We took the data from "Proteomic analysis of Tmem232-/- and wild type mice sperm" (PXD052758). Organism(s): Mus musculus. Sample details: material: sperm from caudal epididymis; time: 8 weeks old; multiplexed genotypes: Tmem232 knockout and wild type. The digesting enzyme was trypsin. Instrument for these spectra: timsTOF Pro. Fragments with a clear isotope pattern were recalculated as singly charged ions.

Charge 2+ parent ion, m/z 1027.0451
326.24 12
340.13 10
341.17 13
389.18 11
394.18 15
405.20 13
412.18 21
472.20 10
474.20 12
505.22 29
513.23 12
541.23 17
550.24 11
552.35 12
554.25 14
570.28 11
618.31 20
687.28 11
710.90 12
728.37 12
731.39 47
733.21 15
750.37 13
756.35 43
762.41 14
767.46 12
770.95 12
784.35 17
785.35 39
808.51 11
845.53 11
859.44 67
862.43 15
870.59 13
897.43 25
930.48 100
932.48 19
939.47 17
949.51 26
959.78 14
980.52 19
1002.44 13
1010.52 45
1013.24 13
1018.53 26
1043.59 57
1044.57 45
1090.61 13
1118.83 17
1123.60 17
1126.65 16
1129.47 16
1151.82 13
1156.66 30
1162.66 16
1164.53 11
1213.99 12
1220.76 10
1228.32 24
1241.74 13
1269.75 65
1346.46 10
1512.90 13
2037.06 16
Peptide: FYTESGVLLLAQLLNEDK - 99%
Mods: none
Elemental formula: C94H149N21O30
Calculated mass: 2052.0779 Da
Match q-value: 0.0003
Protein: RAB3 GTPase activating protein subunit 2 (Rab3gap2, E9QKE4)
Organism: Mus musculus
Measured neutral mass: 2052.076 Da
Explained peaks: 326.24 [int. VLL], 394.18 [b3-H2O+], 412.18 [b3+], 472.20 [int. LNED], 505.22 [y4+], 513.23 [a4+], 541.23 [b4+], 618.31 [y5+], 731.39 [y6+], 756.35 [a7+], 784.35 [b7+], 859.44 [y7+], 897.43 [b8+], 930.48 [y8+], 1010.52 [b9+], 1018.53 [parent-NH3++], 1043.59 [y9+], 1123.60 [b10+], 1156.66 [y10+], 1269.75 [y11+]